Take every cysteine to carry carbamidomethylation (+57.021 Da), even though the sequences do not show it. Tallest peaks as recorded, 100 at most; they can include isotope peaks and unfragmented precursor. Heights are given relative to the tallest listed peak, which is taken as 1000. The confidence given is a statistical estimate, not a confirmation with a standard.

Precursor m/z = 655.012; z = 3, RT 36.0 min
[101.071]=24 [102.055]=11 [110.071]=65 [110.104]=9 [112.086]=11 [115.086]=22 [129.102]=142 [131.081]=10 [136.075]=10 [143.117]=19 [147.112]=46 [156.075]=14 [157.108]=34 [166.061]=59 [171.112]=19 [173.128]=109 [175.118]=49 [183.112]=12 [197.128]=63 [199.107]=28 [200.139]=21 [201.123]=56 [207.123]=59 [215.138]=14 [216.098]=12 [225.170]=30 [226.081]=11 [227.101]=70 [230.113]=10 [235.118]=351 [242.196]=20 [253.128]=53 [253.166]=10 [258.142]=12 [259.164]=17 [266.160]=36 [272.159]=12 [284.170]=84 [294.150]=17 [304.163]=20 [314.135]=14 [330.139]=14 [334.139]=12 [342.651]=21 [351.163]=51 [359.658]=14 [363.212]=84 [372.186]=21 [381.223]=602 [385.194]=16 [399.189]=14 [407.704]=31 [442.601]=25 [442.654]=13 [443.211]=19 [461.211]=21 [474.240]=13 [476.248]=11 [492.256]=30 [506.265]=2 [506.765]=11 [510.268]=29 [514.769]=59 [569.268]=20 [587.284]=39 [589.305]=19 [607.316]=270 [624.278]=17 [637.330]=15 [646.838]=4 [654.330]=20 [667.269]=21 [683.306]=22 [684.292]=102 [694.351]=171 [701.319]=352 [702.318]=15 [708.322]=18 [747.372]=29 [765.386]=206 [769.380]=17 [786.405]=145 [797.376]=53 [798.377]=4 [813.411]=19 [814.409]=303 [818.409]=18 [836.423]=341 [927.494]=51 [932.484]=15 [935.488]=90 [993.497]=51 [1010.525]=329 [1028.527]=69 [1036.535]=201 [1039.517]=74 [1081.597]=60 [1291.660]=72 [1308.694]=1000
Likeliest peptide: KENSQNILTVAASPEPHK
Estimated confidence: 0.99
Calculated monoisotopic mass: 1962.0171 Da | Explained intensity: 72% | Backbone bonds with an ion: 15 of 17 | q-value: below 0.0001 | Neutral mass: 1962.014 Da | Order not fixed by the main ion series: K1-E2, Q5-N6
Ions assigned:
101.071,Q immonium
102.055,E immonium
110.071,H immonium
129.102,y1-H2O
143.117,internal-VA-CO
147.112,y1
171.112,internal-VA
173.128,internal-TV-CO
183.112,internal-TV-H2O
197.128,internal-LT-H2O
199.107,internal-PE-CO
201.123,internal-TV
207.123,internal-PH-CO
215.138,internal-LT
216.098,internal-SQ
227.101,internal-PE
230.113,b4(2+)
235.118,internal-PH
258.142,b2
266.160,y2-H2O
272.159,internal-TVA
284.170,y2
304.163,y5(2+)
314.135,internal-SPE
330.139,internal-NSQ
342.651,b6-NH3(2+)
351.163,b6(2+)
363.212,y3-H2O
372.186,b3
381.223,y3
399.189,b7-NH3(2+)
407.704,b7(2+)
461.211,internal-PEPH
492.256,y4-H2O
510.268,y4
514.769,b9(2+)
569.268,b5-H2O
589.305,y5-H2O
607.316,y5
683.306,b6-H2O
684.292,b6-NH3
694.351,y6
701.319,b6
702.318,b6 iso1
747.372,y7-H2O
765.386,y7
786.405,a7
797.376,b7-NH3
798.377,b7-NH3 iso1
814.409,b7
818.409,y8-H2O
836.423,y8
927.494,b8
935.488,y9
1010.525,b9-H2O
1028.527,b9
1036.535,y10

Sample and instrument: Experimental condition: material: cell pellet. Protease used: trypsin. The measurements were made on Q Exactive.